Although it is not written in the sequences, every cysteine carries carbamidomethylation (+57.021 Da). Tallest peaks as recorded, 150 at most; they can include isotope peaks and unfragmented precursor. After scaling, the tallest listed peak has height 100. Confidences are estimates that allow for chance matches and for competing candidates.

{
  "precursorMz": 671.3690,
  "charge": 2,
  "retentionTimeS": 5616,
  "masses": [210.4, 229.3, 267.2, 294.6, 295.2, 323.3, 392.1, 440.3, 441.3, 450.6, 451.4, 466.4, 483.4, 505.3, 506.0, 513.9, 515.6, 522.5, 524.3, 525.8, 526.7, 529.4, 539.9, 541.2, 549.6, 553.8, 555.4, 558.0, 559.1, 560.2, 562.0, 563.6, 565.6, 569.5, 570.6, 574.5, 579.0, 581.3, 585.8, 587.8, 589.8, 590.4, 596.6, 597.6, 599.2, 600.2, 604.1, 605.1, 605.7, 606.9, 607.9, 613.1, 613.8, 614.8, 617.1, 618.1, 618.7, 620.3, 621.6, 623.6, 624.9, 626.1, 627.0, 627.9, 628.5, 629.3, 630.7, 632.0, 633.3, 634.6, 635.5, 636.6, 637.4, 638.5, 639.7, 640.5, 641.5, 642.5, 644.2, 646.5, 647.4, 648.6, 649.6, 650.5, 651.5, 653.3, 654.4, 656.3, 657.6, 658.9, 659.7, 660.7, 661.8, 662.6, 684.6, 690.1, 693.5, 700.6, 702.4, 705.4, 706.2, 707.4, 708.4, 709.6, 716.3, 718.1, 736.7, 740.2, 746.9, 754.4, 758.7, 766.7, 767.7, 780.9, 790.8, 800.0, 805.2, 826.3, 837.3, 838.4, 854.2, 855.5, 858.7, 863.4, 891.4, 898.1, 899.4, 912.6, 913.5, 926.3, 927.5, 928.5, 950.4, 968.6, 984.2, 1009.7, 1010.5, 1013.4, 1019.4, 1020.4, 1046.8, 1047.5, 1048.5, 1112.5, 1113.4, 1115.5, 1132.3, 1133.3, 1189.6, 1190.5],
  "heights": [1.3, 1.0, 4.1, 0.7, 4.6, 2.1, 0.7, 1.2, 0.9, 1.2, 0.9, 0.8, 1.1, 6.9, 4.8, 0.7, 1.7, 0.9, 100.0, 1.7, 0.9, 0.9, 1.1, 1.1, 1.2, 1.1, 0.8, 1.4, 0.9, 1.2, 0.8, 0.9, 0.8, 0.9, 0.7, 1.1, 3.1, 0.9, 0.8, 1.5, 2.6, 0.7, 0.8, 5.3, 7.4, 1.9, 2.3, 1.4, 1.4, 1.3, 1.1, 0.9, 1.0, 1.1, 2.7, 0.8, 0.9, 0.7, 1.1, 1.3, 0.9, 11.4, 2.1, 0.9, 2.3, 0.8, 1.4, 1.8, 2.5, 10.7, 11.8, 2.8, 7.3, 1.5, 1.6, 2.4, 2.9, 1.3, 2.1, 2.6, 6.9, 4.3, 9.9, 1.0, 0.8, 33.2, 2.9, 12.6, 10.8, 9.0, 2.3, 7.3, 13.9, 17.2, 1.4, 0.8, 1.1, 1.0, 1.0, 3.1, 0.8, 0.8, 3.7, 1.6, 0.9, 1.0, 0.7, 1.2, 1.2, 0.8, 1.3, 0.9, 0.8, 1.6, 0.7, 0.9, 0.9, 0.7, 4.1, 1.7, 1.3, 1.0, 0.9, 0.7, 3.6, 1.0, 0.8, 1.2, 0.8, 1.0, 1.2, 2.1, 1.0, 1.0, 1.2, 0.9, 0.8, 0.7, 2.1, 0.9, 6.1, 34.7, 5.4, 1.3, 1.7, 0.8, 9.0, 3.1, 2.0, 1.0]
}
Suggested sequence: FFPLEAWQIGK[Label:13C(6)]
How sure: secure
Molecular formula: C61[13C]6H94N14O15
Error: +0.8 ppm
Share of listed intensity explained: 39%
Bond coverage: 7 of 10
Observed mass: 1340.723 Da
What each peak is: 524.3 [y9²⁺]; 1047.5 [y9]; 662.6 [precursor-H2O²⁺]; 637.4 [y5]; 505.3 [b4]; 1048.5 [y9 M+1]; 295.2 [b2]; 267.2 [a2]; 708.4 [y6]; 891.4 [b7]; 705.4 [b6]; 323.3 [y3]; 1019.4 [b8]; 1189.6 [b10]; 709.6 [y6 M+1]; 638.5 [y5 M+1]; 1190.5 [b10 M+1]; 1020.4 [b8 M+1]; 706.2 [b6 M+1]

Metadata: The specimen is from Mus musculus. Conditions of this sample: strain: TtT/GF; material: cultured cells; silac mix: vehicle (light) and SB431542 TGFβ receptor I inhibitor (heavy); fraction: fraction 10. For digestion, trypsin was used. Acquired on LTQ Orbitrap. Fragment m/z values are accurate only to about 0.5.